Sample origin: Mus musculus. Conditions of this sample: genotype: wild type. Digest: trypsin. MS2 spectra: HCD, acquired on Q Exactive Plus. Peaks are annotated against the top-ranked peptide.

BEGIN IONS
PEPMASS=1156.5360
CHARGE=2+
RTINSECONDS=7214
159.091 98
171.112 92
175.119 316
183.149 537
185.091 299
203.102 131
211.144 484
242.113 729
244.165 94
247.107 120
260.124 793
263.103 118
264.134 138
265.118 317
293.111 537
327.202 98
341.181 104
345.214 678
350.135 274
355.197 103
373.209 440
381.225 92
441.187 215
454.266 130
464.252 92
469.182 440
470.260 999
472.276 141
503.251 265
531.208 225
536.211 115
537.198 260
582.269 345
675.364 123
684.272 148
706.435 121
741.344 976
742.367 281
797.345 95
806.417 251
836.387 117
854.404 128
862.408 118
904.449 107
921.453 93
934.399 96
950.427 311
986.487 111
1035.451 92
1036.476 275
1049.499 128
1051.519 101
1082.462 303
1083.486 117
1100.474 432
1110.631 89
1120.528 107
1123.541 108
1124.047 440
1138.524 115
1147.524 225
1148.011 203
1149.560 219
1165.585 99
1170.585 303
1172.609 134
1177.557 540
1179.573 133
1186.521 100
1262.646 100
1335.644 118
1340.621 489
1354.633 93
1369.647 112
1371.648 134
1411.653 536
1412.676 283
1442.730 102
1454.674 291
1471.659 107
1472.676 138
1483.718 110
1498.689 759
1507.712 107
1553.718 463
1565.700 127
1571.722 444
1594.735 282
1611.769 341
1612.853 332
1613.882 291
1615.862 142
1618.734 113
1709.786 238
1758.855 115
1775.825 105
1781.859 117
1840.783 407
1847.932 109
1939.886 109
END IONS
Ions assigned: y(2) +PK (244.17); y(3) +H (381.23); y(8) (950.43); y(9) +V (1049.50); y(10) +A (1120.53); y(11) +G (1177.56); y(12) +Y (1340.62); y(13) +A (1411.65); y(14) +S (1498.69); y(15) +L (1611.77); y(16) +F (1758.86); b(19)^2+ (1083.49); y(14)-17^2+ (741.34); y(15)-17 (1594.74); b(4)-18 (536.21); b(4)-17 (537.20); b(5)-17 (684.27); b(6)-17 (797.35); a(2) (264.13); precursor-18^2+ (1147.52); precursor-17^2+ (1148.01)
Candidates:
  QYFDFLSAYGAVSQGHC[+57.0215]HPK (99%)
Mods: carbamidomethylation on C17; Chemical formula: C105H146N28O30S; Mass error: +4.1 ppm; Intensity explained: 25%; Backbone bonds with an ion: 12 of 19; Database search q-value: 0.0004; Protein: Ornithine aminotransferase, mitochondrial (Oat, P29758); Protein's organism: Mus musculus; Measured neutral mass: 2311.057 Da